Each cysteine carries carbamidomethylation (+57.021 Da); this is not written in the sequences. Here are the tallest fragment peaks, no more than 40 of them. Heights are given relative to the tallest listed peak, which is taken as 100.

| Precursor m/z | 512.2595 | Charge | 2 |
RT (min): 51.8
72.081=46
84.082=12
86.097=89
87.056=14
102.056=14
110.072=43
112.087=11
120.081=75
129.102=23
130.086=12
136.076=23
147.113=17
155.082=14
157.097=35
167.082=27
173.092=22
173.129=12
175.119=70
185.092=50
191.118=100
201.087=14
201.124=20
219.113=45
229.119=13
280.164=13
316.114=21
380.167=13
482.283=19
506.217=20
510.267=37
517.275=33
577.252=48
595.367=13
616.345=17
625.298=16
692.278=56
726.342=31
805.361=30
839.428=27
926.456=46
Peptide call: PSLTDATYR, confident
PTMs: none; Explained intensity: 38%; Cleavages seen: 6 of 8; Protein match: Peptidase S1 domain-containing protein (try-14, Q9GPA1); Location: 129-137
Fragment matches: Imm-L/I 86.097, y1 175.119, b2 185.092, y8 926.456, y4 510.267, a2 157.097, y6 726.342, y7 839.428, b2-H2O 167.082, Imm-Y 136.076, y5 625.298, b3-H2O 280.164, Imm-R-NH3 112.087

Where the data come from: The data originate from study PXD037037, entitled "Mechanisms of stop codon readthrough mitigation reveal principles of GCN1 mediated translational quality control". The study's record names Caenorhabditis elegans and Homo sapiens. For digestion, trypsin was used. Which instrument and fragmentation? Q Exactive HF and HCD.